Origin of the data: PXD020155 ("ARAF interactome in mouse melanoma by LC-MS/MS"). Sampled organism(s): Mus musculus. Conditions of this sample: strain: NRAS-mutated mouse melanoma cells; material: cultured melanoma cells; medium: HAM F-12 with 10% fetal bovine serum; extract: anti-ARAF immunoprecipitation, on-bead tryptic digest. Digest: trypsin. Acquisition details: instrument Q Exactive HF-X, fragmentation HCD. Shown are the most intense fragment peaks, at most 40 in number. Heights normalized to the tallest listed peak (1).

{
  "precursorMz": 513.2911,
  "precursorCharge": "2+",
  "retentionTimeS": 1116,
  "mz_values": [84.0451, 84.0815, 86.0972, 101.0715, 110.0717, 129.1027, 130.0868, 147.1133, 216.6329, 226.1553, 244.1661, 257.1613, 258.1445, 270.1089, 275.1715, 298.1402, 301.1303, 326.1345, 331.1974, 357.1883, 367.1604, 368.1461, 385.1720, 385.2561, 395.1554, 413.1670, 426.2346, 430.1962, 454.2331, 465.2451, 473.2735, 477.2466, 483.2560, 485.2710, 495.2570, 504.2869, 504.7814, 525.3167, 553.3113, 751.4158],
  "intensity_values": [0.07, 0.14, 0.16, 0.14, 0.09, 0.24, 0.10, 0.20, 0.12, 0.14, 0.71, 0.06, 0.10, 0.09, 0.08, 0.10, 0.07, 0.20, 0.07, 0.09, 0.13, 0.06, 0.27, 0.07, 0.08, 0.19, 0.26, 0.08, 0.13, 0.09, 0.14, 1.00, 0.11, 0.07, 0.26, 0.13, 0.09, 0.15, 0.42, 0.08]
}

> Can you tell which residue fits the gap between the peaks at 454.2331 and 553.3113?
The residue matching the gap of 99.0782 is valine (V), residue mass 99.0684.

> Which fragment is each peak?
553.3113	b5+
426.2346	y8-H2O++
129.1027	y1-H2O+
147.1133	y1+
525.3167	a5+
84.0815	K-NH3 immonium
101.0715	Q immonium
473.2735	y4+
504.2869	parent-H2O++
454.2331	b4+
298.1402	int(AEP)
258.1445	y2-NH3+
130.0868	y1-NH3+
357.1883	b3+
504.7814	parent-NH3++
275.1715	y2+
751.4158	b7+
84.0451	E-H2O immonium
257.1613	y2-H2O+

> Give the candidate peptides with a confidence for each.
RAEPVPTQK [99%]

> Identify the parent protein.
ZZ-type zinc finger-containing protein 3 (Zzz3, Q6KAQ7), residues 60 to 68.

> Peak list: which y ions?
y1, y2 and y4.

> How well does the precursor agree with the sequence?
Calculated m/z 513.2905 implies an error of +1.1 ppm.

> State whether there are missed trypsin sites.
Missed cleavages: 1; C-terminal to R1.